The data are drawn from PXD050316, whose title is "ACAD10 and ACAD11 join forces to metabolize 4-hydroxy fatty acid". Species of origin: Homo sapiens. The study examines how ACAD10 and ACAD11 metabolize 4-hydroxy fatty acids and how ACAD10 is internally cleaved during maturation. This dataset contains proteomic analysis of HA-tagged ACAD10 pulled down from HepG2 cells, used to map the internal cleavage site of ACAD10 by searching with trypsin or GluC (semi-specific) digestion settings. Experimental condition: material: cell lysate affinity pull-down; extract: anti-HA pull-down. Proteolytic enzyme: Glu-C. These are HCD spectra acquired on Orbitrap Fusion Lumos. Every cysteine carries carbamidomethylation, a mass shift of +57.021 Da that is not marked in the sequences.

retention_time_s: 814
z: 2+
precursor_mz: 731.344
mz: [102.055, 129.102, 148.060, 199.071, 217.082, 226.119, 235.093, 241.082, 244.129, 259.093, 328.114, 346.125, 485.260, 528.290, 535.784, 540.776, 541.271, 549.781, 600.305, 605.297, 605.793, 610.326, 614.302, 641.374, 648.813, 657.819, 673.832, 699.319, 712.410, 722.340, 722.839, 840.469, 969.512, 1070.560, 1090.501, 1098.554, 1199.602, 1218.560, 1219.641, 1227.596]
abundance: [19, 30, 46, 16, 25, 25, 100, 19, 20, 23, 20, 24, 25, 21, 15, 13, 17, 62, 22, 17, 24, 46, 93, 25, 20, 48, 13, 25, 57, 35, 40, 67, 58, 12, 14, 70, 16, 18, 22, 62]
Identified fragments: 102.055 immonium E; 148.060 y1; 217.082 y2-H2O; 226.119 b2-H2O; 235.093 y2; 241.082 internal EE-H2O; 244.129 b2; 259.093 internal EE; 346.125 y3-H2O; 485.260 b8^2+; 528.290 b4; 540.776 b9-H2O^2+; 541.271 b9-NH3^2+; 549.781 b9^2+; 605.297 b10-H2O^2+; 605.793 b10-NH3^2+; 614.302 b10^2+; 641.374 b5; 648.813 b11-H2O^2+; 657.819 b11^2+; 673.832 y11^2+; 712.410 b6; 722.340 precursor-H2O^2+; 722.839 precursor-NH3^2+; 840.469 b7; 969.512 b8; 1070.560 a9; 1090.501 y9; 1098.554 b9; 1199.602 a10; 1218.560 y10; 1227.596 b10
Leading candidate: DKQRLAQEEESE
Est. probability: 99%
Close rivals: -
Mods: none
Chemical formula: C58H96N18O26
Calculated mass: 1460.6743 Da
Matched intensity: 85%
Bonds covered: 11 of 11
Protein match: Pescadillo homolog (PES1, O00541)
Position in protein: 520-531
Order not fixed by the main ion series: none